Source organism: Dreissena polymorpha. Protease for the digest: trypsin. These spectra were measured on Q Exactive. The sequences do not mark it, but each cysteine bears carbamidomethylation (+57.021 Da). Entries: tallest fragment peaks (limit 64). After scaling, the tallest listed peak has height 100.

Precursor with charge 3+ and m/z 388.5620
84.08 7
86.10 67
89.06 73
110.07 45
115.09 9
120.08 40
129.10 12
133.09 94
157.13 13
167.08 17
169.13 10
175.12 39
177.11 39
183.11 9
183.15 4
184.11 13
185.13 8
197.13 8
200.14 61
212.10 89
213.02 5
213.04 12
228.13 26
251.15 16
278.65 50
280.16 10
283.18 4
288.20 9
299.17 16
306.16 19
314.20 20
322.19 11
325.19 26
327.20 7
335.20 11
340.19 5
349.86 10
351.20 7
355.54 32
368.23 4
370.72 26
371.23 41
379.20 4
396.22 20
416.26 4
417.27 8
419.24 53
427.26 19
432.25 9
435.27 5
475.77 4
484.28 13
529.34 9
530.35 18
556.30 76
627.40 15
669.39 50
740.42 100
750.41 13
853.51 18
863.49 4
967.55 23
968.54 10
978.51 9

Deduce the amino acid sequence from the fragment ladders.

Charge 3+ and m/z 388.5620 put the neutral mass of the precursor at 1162.664 Da.

y series | from C-terminus | start H2O + H+ (19.018):
y1 175.12: +156.10 = R
y2 306.16: +131.04 = M
y3 419.24: +113.08 = L/I
y4 556.30: +137.06 = H
y5 669.39: +113.09 = L/I
y6 740.42: +71.03 = A
y7 853.51: +113.09 = L/I
y8 967.55: +114.04 = N
From the final y ion to the whole peptide (MH+): 196.12 = a mass that would fit P + V

Partial sequence: {196.12}NLALHLMR. Leu and Ile weigh the same, so both are written L.

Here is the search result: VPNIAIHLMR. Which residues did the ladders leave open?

196.12 Da is VP, whose residues add up to 196.121.
The peptide's calculated mass is 1162.664 Da.

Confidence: firm
Peak annotations:
y1 175.12
y2 306.16
y3 419.24
y4 556.30
y4(2+) 278.65
y5 669.39
y5(2+) 335.20
y6 740.42
y6(2+) 370.72
y7 853.51
y7(2+) 427.26
y8 967.55
y8(2+) 484.28
y9(3+) 355.54
b2 197.13
y8-NH3(2+) 475.77
a2 169.13
a3 283.18
IA-CO internal 157.13
PN-CO internal 184.11
IA internal 185.13
NI-CO internal 200.14
PN internal 212.10
NI internal 228.13
IH internal 251.15
NIA internal 299.17
AIH internal 322.19
PNI internal 325.19
PNIA internal 396.22
IAIH internal 435.27
imm. L/I 86.10
imm. H 110.07